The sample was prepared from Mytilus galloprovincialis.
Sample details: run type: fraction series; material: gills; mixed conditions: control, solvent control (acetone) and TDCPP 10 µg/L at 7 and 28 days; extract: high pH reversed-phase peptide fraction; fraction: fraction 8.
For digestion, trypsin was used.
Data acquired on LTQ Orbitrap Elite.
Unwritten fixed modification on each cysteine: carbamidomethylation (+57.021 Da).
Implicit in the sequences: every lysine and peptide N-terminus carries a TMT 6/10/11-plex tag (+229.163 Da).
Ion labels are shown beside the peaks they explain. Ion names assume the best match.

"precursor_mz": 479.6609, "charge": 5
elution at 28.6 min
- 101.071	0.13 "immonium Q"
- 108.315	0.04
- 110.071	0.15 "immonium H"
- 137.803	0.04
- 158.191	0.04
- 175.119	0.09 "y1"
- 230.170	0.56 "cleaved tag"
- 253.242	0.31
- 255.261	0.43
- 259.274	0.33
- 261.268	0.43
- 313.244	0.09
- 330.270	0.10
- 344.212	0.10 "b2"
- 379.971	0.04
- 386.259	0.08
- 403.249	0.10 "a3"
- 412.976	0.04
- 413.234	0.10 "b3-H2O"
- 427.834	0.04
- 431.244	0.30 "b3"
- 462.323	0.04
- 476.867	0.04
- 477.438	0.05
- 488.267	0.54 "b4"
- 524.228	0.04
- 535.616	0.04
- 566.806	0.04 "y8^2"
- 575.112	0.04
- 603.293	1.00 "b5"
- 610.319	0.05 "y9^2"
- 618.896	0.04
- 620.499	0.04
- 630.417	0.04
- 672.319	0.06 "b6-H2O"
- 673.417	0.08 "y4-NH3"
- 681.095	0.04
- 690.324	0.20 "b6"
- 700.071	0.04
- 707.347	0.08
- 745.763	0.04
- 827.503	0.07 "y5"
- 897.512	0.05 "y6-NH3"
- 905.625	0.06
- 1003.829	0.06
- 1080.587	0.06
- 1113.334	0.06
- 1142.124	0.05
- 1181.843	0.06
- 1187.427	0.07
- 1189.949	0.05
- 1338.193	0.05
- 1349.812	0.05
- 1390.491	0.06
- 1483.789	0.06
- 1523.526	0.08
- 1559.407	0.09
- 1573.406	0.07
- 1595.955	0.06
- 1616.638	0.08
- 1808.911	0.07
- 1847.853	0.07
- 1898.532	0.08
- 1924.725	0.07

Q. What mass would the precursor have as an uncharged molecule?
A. From (m/z − 1.00728) × 5 we get 2393.268 Da.

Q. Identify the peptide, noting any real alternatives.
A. GGSGDSQKSSMSHASKR [99%]

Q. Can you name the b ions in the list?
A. b2, b3, b4, b5 and b6.

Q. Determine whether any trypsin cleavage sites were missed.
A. 2, namely after K8 and K16.

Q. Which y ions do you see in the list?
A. y1, y5, y8 and y9.